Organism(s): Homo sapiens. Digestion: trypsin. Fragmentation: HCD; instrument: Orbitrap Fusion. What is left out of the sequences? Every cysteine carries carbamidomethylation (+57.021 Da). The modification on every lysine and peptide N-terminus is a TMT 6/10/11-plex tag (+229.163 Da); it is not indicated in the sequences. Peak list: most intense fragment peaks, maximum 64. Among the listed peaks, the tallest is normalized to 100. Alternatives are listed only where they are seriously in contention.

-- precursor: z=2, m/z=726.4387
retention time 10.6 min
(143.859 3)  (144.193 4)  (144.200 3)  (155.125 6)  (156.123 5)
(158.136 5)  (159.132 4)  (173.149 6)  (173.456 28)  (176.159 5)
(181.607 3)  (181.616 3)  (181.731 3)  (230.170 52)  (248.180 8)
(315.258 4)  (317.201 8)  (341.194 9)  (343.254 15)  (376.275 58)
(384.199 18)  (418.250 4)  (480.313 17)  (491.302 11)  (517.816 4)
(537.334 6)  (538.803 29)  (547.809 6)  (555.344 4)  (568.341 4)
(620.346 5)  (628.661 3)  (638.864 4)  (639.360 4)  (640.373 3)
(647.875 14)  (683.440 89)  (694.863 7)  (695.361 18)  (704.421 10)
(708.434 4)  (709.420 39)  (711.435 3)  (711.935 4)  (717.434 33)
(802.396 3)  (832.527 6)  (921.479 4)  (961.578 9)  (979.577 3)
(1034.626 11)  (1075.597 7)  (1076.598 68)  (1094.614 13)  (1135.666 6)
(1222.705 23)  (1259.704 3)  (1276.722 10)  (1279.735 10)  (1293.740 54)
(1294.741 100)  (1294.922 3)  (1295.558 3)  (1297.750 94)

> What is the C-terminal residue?
K, lysine.

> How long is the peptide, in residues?
It contains 7 residues.

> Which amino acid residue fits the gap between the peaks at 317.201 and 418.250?
The observed gap, 101.049, agrees with the residue mass of threonine (T), 101.048.

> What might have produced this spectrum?
1. STGKEN[Deamidated]K - probable

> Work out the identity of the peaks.
230.170: intact tag, 317.201: b1, 376.275: y1, 418.250: b2, 491.302: y2, 517.816: y5^2, 538.803: b6^2, 568.341: y6^2, 620.346: y3, 717.434: parent-H2O^2, 832.527: b4, 961.578: b5, 1034.626: y5, 1076.598: b6, 1135.666: y6

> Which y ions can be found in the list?
y1, y2, y3, y5 and y6.

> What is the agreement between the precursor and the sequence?
A theoretical m/z of 726.4373 puts the error at +2.0 ppm.

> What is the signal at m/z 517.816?
Peak m/z 517.816 -> y5^2: the last 5 residues (GKENK), charge 2+.